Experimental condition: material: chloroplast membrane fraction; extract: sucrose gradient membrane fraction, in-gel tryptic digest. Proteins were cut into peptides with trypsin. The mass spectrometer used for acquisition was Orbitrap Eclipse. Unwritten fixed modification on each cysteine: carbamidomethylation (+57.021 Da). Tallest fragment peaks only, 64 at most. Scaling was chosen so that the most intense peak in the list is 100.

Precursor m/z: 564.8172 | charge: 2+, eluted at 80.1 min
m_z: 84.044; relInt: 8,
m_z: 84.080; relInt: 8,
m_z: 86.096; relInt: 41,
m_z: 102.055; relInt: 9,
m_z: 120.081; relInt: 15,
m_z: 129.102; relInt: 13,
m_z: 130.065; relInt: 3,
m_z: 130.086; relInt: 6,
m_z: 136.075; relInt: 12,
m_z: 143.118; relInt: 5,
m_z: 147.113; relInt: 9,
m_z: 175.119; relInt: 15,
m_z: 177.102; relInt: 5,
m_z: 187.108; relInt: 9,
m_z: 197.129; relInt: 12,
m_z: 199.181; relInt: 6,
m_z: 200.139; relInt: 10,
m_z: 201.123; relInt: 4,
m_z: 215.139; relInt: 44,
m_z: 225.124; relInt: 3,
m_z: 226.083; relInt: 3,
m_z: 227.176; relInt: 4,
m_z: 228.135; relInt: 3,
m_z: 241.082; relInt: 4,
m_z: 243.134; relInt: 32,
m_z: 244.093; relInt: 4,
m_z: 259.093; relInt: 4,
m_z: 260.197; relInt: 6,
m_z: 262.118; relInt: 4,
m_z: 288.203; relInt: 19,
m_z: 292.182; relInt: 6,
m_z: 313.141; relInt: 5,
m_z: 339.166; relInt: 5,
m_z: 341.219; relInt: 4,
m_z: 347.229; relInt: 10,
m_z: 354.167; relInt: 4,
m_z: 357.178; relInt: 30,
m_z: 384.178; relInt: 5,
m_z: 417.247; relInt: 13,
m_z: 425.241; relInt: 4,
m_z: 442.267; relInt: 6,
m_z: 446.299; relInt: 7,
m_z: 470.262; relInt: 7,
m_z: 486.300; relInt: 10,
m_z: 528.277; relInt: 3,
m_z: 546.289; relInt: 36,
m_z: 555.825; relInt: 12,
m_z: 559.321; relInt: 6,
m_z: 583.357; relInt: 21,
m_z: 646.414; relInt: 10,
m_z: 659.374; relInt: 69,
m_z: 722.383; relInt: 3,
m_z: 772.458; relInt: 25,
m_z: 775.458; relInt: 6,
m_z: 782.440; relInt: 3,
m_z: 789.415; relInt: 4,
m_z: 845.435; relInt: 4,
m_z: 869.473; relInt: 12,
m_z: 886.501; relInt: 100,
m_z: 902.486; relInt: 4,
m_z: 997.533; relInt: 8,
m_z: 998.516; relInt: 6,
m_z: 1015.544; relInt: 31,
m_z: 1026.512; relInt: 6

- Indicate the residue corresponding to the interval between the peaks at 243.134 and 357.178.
  It works out to 114.044, which fits asparagine (N) (residue mass 114.043).

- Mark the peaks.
  175.119 y1 +R | 288.203 y2 +L | 417.247 y3 +E | 546.289 y4 +E | 659.374 y5 +L | 772.458 y6 +L | 886.501 y7 +N | 1015.544 y8 +E | 243.134 b2 +IE | 357.178 b3 +N | 470.262 b4 +L | 528.277 y4-H2O | 869.473 y7-NH3 | 997.533 y8-H2O | 998.516 y8-NH3 | 225.124 b2-H2O | 339.166 b3-H2O | 215.139 a2 | 442.267 a4 | 199.181 int(LL-CO) | 200.139 int(NL-CO) | 226.083 int(EN-H2O) | 227.176 int(LL) | 228.135 int(NL) | 241.082 int(EE-H2O) | 244.093 int(EN) | 259.093 int(EE) | 341.219 int(NLL) | 84.044 immonium E-H2O | 86.096 immonium L/I | 102.055 immonium E

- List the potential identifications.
  IENLLEELR
Confidence in the match: very high

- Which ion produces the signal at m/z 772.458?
  The ion y6 gives the peak at m/z 772.458; it corresponds to the last 6 residues (LLEELR), charge 1+.